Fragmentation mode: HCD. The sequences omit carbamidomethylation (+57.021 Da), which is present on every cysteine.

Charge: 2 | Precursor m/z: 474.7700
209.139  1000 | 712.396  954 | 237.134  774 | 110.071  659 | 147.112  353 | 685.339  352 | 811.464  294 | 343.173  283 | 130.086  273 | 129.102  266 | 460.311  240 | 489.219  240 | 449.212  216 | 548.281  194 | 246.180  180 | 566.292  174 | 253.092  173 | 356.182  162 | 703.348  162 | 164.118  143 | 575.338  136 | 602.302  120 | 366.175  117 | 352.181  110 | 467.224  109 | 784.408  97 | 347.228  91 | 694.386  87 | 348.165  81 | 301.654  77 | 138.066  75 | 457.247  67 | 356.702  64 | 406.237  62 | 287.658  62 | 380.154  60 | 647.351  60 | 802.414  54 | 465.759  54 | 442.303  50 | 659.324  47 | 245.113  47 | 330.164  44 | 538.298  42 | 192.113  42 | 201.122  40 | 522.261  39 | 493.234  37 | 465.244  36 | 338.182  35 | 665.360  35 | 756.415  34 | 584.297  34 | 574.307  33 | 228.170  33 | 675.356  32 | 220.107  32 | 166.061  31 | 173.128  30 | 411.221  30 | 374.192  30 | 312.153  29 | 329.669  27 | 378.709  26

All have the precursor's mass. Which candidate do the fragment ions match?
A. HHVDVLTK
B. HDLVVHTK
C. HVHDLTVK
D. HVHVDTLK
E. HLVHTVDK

Candidate C. How many b and y ions match? 9 for A, 7 for B, 18 for C, 9 for D and 4 for E.

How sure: highly likely, 90%
Fragment matches: 110.071: immonium H | 129.102: y_1-H2O | 130.086: y_1-NH3 | 147.112: y_1 | 173.128: internal TV-CO | 201.122: internal TV | 209.139: a_2 | 228.170: y_2-H2O | 237.134: b_2 | 245.113: b_4²⁺ | 246.180: y_2 | 253.092: internal HD | 301.654: b_5²⁺ | 312.153: internal DLT-H2O | 330.164: internal DLT | 343.173: b_6-H2O²⁺ | 347.228: y_3 | 352.181: b_6²⁺ | 356.182: b_3-H2O | 356.702: y_6²⁺ | 366.175: internal HDL | 374.192: b_3 | 406.237: y_7²⁺ | 442.303: y_4-H2O | 460.311: y_4 | 465.244: internal VHDL | 465.759: precursor-H2O²⁺ | 467.224: internal HDLT | 489.219: b_4 | 574.307: a_5 | 575.338: y_5 | 584.297: b_5-H2O | 602.302: b_5 | 675.356: a_6 | 685.339: b_6-H2O | 694.386: y_6-H2O | 703.348: b_6 | 712.396: y_6 | 784.408: b_7-H2O | 802.414: b_7 | 811.464: y_7